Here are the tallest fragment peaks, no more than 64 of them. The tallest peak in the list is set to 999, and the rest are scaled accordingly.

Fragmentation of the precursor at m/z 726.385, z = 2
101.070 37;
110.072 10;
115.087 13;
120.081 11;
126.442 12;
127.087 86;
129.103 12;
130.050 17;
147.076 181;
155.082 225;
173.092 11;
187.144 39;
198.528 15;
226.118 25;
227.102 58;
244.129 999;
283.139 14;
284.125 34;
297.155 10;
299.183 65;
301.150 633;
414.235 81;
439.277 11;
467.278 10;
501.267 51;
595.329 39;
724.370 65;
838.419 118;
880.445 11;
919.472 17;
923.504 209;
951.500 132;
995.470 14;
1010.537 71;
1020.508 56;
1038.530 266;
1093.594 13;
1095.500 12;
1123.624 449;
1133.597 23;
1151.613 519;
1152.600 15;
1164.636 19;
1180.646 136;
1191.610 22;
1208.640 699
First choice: AARPAQENISLGPQ
Match confidence: confident
Modifications: none | Formula: C61H102N20O21 | Explained intensity: 95% | Bond coverage: 10 of 13 | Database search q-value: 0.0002 | From protein: 40S ribosomal protein S14 (SMACR_02109, A0A8S8ZK84) | Location: 6-19 | Species: Sordaria macrospora | Observed mass: 1450.755 Da
Interpreted peaks: y(2) 244.129, b(12) 1208.640, y(3) 301.150, b(11) 1151.613, a(11) 1123.624, b(10) 1038.530, int. GP 155.082, a(9) 923.504, y(1) 147.076, a(12) 1180.646, b(9) 951.500, b(8) 838.419, int. GP-CO 127.087, y(4) 414.235, a(10) 1010.537, b(3) 299.183, b(7) 724.370, y(2)-NH3 227.102, y(5) 501.267, b(6) 595.329, imm(Q) 101.070, y(3)-NH3 284.125, y(2)-H2O 226.118, b(11)-H2O 1133.597, b(12)-NH3 1191.610, y(1)-NH3 130.050, y(3)-H2O 283.139, a(2) 115.087, a(5) 439.277, b(5) 467.278, int. PAQ 297.155

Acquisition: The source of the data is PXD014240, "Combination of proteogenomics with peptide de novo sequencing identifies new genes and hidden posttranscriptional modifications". Taxon: Sordaria macrospora. Experimental condition: strain: R19027 (wild type); genotype: wild type; genome: PRJNA391581; material: mycelium; time: 7 days; medium: BMM liquid medium; method: trypsin digestion, pH 8. Peptides were generated by digestion with trypsin.